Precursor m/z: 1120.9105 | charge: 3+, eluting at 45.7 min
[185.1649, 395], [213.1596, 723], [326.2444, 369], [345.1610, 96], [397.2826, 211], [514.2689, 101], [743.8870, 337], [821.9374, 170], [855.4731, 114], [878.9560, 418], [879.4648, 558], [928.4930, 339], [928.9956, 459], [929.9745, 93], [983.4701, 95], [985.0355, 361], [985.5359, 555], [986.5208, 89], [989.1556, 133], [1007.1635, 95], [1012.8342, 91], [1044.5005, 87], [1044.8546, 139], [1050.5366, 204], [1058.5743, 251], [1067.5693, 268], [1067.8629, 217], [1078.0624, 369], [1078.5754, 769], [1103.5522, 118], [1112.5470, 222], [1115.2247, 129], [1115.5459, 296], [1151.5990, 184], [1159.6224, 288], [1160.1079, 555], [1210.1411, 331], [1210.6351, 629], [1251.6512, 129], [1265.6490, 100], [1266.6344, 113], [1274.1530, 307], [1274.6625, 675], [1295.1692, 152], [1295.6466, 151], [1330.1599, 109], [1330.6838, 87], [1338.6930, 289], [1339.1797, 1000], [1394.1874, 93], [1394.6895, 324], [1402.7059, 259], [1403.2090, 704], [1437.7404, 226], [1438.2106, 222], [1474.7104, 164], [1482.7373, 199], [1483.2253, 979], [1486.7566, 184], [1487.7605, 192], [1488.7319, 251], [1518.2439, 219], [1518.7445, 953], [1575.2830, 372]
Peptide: LVIAC[Carbamidomethyl]QEQTYWLVNRPPPGAPDVLEQGPGR 99%
Elemental formula: C150H234N42O44S; Theoretical neutral mass: 3359.7085 Da; Precursor mass error: +0.4 ppm; Explained intensity: 58%; Order not shown by the fragments: L1-V2, P17-A20, P21-D22, V23-E25, Q26-R30
Fragment assignments:
185.1649  a2
213.1596  b2
326.2444  b3
345.1610  IAC[Carbamidomethyl] internal
397.2826  b4
514.2689  y5
743.8870  y15 2+
821.9374  y16 2+
855.4731  y8
878.9560  y17 2+
879.4648  y17 2+ iso1
928.4930  y18 2+
928.9956  b15-H2O 2+
985.0355  y19 2+
985.5359  y19 2+ iso1
986.5208  b16 2+
1050.5366  y10-NH3
1067.5693  y10
1078.0624  y20 2+
1103.5522  b19-NH3 2+
1115.2247  precursor-NH3 3+
1159.6224  y21 2+
1210.1411  y22 2+
1210.6351  y22 2+ iso1
1265.6490  y23-NH3 2+
1274.1530  y23 2+
1274.6625  y13-H2O
1330.1599  y24-NH3 2+
1338.6930  y24 2+
1394.1874  y25-NH3 2+
1402.7059  y25 2+
1403.2090  y25 2+ iso1
1482.7373  y26 2+
1486.7566  y15
1487.7605  b12-H2O
1488.7319  b12-NH3
1518.2439  y27 2+

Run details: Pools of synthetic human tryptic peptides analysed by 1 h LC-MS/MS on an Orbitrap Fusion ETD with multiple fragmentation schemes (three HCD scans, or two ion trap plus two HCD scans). Sample conditions: run type: standard. The experiment used HCD for fragmentation. Material: synthetic peptides.